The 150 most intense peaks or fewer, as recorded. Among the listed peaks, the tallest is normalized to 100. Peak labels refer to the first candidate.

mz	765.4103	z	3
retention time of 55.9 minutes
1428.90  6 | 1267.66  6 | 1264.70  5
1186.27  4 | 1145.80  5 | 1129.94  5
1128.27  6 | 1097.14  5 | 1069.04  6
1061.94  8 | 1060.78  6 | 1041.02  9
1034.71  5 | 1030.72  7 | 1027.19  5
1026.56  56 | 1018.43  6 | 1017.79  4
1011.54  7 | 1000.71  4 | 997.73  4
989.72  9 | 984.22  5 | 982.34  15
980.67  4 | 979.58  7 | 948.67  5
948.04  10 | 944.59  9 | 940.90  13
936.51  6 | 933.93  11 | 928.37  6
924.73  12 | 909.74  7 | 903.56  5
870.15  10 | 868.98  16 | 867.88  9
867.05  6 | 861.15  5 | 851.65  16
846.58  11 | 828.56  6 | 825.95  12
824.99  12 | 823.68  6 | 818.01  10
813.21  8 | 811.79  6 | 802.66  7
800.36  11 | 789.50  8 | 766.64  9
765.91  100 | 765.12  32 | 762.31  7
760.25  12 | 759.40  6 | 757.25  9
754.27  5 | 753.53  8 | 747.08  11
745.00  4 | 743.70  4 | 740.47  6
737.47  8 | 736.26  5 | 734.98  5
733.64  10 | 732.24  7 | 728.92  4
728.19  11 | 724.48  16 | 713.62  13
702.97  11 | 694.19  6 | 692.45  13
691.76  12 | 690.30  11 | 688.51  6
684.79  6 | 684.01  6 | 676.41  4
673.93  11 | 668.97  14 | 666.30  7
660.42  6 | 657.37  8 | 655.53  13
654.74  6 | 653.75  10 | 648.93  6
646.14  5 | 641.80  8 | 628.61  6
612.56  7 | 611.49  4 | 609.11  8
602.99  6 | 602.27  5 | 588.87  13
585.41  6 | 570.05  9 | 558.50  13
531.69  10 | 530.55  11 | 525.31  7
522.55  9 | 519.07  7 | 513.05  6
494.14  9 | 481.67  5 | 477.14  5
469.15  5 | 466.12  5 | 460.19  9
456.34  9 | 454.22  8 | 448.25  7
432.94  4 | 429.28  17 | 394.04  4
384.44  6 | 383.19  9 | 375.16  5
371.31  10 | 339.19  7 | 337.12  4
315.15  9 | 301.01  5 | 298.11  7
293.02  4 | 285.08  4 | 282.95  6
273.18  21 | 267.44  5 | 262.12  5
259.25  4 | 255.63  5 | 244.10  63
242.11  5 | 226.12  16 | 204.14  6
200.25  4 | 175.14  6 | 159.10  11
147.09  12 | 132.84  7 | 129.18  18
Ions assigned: 147.09 y1; 159.10 immonium W; 244.10 y2; 273.18 a2; 301.01 b2; 429.28 b3; 522.55 y10++; 602.27 y6; 747.08 b12++ or y14-H2O++; 868.98 y16++; 997.73 y18++
Proposed peptide: NWQELIKPNKLQVTAGDDPK, probability 95%
Modifications: none | Elemental formula: C102H164N28O32 | Calculated monoisotopic mass: 2293.2066 Da | Bond coverage: 7 of 19 | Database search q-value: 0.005 | Order not shown by the fragments: N1-W2, L5-K10, L11-T14, A15-D18

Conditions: Species of origin: Methylorubrum extorquens PA1. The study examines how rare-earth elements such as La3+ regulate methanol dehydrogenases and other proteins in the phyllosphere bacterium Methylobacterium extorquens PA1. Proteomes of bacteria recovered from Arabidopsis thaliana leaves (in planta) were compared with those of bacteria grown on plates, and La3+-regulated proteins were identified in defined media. Sample conditions: strain: PA1; material: bacterial cells; setting: in planta (Arabidopsis thaliana phyllosphere). The digestion used trypsin. Acquisition details: instrument Orbitrap Fusion, fragmentation HCD. Fragment masses are of low resolution, good to about 0.5 m/z.